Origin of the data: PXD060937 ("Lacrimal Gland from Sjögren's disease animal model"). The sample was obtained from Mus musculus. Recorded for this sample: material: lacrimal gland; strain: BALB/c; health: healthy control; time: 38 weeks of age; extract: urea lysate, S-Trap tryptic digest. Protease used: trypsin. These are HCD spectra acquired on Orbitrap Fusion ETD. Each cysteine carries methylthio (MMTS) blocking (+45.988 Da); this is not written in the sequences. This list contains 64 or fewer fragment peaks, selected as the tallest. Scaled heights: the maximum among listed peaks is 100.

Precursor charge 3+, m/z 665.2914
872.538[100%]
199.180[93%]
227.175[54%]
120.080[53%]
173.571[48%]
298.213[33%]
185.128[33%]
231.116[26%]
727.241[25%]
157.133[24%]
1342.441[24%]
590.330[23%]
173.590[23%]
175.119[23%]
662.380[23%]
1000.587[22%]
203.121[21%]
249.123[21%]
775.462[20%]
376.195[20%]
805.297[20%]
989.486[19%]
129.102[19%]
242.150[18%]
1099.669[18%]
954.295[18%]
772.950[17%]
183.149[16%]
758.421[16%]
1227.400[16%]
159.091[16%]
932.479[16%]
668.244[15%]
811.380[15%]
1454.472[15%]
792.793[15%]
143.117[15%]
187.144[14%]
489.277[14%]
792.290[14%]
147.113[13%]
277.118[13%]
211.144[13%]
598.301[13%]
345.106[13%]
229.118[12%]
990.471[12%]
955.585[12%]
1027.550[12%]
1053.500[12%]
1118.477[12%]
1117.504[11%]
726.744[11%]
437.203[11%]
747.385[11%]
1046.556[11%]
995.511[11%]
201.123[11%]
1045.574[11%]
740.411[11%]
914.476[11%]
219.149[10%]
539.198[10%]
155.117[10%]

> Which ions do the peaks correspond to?
129.102 y1-H2O; 147.113 y1; 159.091 W immonium; 199.180 a2; 227.175 b2; 298.213 b3; 539.198 y4; 668.244 y5; 726.744 y11-H2O²⁺; 727.241 y11-NH3²⁺; 792.290 y12²⁺; 792.793 y12²⁺ isotope; 805.297 y6; 954.295 y7; 1227.400 y9; 1342.441 y10

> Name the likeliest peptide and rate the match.
- LLALLQDSWCHEENCK | 99%